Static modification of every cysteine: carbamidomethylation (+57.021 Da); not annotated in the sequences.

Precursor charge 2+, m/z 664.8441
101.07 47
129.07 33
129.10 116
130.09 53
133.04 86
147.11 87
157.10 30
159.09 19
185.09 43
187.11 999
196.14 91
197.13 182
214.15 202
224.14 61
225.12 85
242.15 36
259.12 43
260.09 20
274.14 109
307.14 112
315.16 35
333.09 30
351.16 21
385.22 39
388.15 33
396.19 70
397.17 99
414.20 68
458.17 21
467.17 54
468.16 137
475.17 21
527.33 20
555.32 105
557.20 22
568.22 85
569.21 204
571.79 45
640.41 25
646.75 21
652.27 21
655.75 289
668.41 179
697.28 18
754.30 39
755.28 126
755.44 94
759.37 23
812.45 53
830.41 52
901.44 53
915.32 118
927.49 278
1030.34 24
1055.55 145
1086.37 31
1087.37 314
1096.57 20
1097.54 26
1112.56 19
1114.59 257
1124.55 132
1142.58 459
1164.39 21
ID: RVEGILSGDQSPA
Estimated confidence: firm
Formula: C55H93N17O21
Mass error: +0.3 ppm
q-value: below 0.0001
Protein match: Thiamine-binding protein domain-containing protein (SMACR_12112, A0A8S8ZRD3)
Position in protein: 136-148
Taxon: Sordaria macrospora
Annotation:
101.07 47 Q immonium
129.07 33 ?
129.10 116 ?
130.09 53 ?
133.04 86 ?
147.11 87 ?
157.10 30 internal-SP-CO
159.09 19 ?
185.09 43 internal-SP
187.11 999 y2
196.14 91 ?
197.13 182 ?
214.15 202 ?
224.14 61 ?
225.12 85 ?
242.15 36 ?
259.12 43 ?
260.09 20 internal-SGD
274.14 109 y3
307.14 112 ?
315.16 35 ?
333.09 30 ?
351.16 21 ?
385.22 39 b3
388.15 33 internal-SGDQ
396.19 70 ?
397.17 99 ?
414.20 68 ?
458.17 21 ?
467.17 54 ?
468.16 137 ?
475.17 21 ?
527.33 20 a5
555.32 105 b5
557.20 22 ?
568.22 85 ?
569.21 204 ?
571.79 45 b11++
640.41 25 a6
646.75 21 ?
652.27 21 ?
655.75 289 ?
668.41 179 b6
697.28 18 ?
754.30 39 ?
755.28 126 ?
755.44 94 b7
759.37 23 ?
812.45 53 b8
830.41 52 ?
901.44 53 ?
915.32 118 ?
927.49 278 b9
1030.34 24 ?
1055.55 145 b10
1086.37 31 ?
1087.37 314 ?
1096.57 20 ?
1097.54 26 ?
1112.56 19 ?
1114.59 257 ?
1124.55 132 ?
1142.58 459 b11
1164.39 21 ?
Apparently also in the isolation window: QLGDCWTCCK (2+, m/z 664.27): y1 147.11, b2 242.15, y2 307.14, b4 414.20, y3 467.17, y4 568.22, y5 754.30

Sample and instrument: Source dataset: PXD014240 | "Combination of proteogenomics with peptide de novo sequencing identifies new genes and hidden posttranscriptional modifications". Species sampled: Sordaria macrospora. Experimental condition: strain: R19027 (wild type); genotype: wild type; genome: PRJNA391581; material: mycelium; time: 7 days; medium: BMM liquid medium; method: trypsin digestion, pH 8. The peptides come from proteins digested with trypsin.